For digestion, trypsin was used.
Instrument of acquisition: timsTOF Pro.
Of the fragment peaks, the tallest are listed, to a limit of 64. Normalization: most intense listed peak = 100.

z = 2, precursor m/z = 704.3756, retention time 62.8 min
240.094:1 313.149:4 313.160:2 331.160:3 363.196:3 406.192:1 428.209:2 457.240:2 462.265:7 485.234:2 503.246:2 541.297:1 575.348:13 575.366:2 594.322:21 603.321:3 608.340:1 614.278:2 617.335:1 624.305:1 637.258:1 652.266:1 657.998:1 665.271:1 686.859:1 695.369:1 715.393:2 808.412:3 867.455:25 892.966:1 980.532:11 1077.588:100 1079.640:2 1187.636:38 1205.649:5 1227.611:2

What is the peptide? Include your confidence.
TTQPLYELVTSR [0.99]

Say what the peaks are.
y9 1077.588, y10-H2O 1187.636, y7 867.455, y10-H2O²⁺ 594.322, y5 575.348, y8 980.532, y4 462.265, y10 1205.649, b3-H2O 313.149, y10²⁺ 603.321, y3 363.196, b3 331.160, b4 428.209, internal PLYELV 715.393, internal PLYE 503.246, internal LYE 406.192, precursor-H2O²⁺ 695.369, b5 541.297